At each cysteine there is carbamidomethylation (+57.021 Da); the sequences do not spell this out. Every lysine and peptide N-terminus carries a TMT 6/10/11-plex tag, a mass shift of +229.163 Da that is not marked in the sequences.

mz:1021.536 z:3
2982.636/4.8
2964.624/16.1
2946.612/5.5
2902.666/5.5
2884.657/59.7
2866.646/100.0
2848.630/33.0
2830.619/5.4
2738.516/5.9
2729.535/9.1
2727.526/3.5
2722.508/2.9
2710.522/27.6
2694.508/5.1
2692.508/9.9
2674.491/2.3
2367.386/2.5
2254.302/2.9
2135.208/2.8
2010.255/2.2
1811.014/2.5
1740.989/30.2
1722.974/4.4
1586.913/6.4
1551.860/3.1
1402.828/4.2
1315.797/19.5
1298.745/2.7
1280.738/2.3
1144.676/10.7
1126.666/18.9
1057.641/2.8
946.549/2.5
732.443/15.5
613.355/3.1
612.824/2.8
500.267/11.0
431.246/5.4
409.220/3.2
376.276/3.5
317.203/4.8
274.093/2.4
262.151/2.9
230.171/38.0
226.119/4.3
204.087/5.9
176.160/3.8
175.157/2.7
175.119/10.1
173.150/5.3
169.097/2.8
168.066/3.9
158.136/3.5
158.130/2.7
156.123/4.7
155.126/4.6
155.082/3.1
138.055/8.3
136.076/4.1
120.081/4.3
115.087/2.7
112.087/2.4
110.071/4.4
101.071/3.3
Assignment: SNS[+79.9663]ISKS[+79.9663]PGPSSPKEPLLFSR
Reliability: fairly confident
Calculated monoisotopic mass: 3061.5859 Da; Intensity explained: 30%; Backbone bonds with an ion: 10 of 20; Protein: LIM domain kinase 2 (LIMK2, P53671); Protein positions: 287-307; Organism: Homo sapiens
Explained peaks: 112.087 Imm-R-NH3; 120.081 Imm-F; 175.119 y1; 230.171 cleaved tag; 262.151 y2; 317.203 b1; 409.220 y3; 431.246 b2; 500.267 b3-H3PO4; 612.824 b7-H3PO4^2+; 613.355 b4-H3PO4; 732.443 y6; 1057.641 b6-H3PO4; 1315.797 y9; 1402.828 y10; 1586.913 y12; 1722.974 y14-H2O; 1740.989 y14; 2254.302 y17-H3PO4; 2367.386 y18-H3PO4

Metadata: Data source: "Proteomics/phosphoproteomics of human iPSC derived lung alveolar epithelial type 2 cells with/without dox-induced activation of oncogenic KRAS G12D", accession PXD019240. Material from Homo sapiens was analysed. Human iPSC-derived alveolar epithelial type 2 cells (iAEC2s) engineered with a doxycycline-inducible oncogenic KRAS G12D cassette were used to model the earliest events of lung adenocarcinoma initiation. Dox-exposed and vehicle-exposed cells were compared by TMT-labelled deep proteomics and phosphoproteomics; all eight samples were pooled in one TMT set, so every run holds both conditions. Protein cleavage by trypsin. Instrument for these spectra: Q Exactive HF-X. Note that fragments of known charge are reported as if singly charged.